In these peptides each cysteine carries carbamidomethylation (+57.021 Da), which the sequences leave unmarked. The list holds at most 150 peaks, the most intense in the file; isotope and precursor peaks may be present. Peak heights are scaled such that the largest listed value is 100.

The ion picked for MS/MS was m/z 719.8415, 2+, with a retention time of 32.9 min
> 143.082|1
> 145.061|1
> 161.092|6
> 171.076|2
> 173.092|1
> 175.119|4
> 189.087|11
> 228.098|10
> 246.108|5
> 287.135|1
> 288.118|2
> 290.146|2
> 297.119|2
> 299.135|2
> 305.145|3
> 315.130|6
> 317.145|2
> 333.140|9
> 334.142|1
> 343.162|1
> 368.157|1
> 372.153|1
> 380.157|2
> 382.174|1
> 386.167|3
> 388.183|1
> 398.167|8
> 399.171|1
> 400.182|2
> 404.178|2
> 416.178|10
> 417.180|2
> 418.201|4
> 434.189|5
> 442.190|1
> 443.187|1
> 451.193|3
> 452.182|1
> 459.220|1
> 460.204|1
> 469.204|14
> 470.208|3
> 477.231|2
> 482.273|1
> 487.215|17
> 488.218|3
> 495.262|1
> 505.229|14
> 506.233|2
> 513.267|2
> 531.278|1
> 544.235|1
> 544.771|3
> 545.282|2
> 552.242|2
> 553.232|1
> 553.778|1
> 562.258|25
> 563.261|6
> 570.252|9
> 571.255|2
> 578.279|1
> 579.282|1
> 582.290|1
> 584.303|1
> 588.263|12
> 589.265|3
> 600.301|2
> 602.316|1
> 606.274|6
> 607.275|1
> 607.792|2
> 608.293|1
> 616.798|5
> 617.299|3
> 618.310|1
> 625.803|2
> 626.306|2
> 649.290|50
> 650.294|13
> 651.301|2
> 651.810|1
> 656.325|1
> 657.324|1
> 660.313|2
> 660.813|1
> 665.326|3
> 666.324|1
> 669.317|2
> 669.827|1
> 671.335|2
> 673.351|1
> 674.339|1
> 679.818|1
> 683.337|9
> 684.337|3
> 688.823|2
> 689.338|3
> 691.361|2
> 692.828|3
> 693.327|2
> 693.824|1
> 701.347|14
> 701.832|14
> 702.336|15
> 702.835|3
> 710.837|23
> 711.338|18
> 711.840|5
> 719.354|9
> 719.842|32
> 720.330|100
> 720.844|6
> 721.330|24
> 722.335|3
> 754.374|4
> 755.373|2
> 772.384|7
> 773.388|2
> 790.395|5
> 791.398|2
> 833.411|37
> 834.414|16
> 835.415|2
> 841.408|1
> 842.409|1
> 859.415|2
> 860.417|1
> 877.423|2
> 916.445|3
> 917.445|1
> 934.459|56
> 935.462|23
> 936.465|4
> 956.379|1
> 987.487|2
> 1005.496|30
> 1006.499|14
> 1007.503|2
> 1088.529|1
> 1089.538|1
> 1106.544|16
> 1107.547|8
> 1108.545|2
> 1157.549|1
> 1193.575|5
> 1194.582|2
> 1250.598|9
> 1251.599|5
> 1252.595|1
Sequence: TSGSTATLASGSQDR
Probability correct: 99%
PTMs: none
Elemental formula: C55H95N19O26
Theoretical neutral mass: 1437.6696 Da
Backbone bonds with an ion: 12 of 14
Species: Schizosaccharomyces pombe
Observed mass: 1437.668 Da
Annotated peaks: 175.119 [y1] | 290.146 [y2] | 418.201 [y3] | 562.258 [y5] | 649.290 [y6] | 833.411 [y8] | 1005.496 [y10] | 1106.544 [y11] | 553.778 [y11++] | 1193.575 [y12] | 1250.598 [y13] | 625.803 [y13++] | 669.317 [y14++] | 189.087 [b2] | 246.108 [b3] | 333.140 [b4] | 434.189 [b5] | 505.229 [b6] | 606.274 [b7] | 790.395 [b9] | 877.423 [b10] | 459.220 [y9-NH3++] | 987.487 [y10-H2O] | 1088.529 [y11-H2O] | 544.771 [y11-H2O++] | 616.798 [y13-H2O++] | 660.313 [y14-H2O++] | 171.076 [b2-H2O] | 228.098 [b3-H2O] | 315.130 [b4-H2O] | 416.178 [b5-H2O] | 487.215 [b6-H2O] | 588.263 [b7-H2O] | 701.347 [b8-H2O] | 772.384 [b9-H2O] | 859.415 [b10-H2O] | 916.445 [b11-H2O] | 161.092 [a2] | 305.145 [a4] | 477.231 [a6] | 578.279 [a7] | 710.837 [parent-H2O++] | 719.842 [parent++] | 145.061 [int. SG] | 173.092 [int. TA] | 317.145 [int. GSTA] | 334.142 [b4 13C] | 417.180 [b5-H2O 13C] | 488.218 [b6-H2O 13C] | 506.233 [b6 13C] | 563.261 [y5 13C] | 589.265 [b7-H2O 13C] | 607.275 [b7 13C] | 617.299 [y13-H2O++ 13C] | 626.306 [y13++ 13C] | 650.294 [y6 13C] | 651.301 [y6 13C2] | 660.813 [y14-H2O++ 13C] | 711.338 [parent-H2O++ 13C] | 711.840 [parent-H2O++ 13C2] | 773.388 [b9-H2O 13C] | 791.398 [b9 13C] | 834.414 [y8 13C] | 835.415 [y8 13C2] | 860.417 [b10-H2O 13C] | 917.445 [b11-H2O 13C] | 1006.499 [y10 13C] | 1007.503 [y10 13C2] | 1089.538 [y11-H2O 13C] | 1107.547 [y11 13C] | 1108.545 [y11 13C2] | 1194.582 [y12 13C] | 1251.599 [y13 13C] | 1252.595 [y13 13C2]

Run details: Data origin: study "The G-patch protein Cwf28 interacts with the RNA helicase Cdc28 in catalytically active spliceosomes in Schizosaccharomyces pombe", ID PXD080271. The sample was taken from Schizosaccharomyces pombe. Sample conditions: strain: h- cwf28-TAP::KanMX4; genotype: Cwf28 C-terminally TAP-tagged; material: tandem affinity purification eluate from cells; treatment: bait: Cwf28-TAP; medium: YE + 5S, 32 °C; extract: tandem affinity purification, tryptic digest. enzyme=trypsin. The spectra come from LTQ Orbitrap Elite, and fragmentation was by HCD.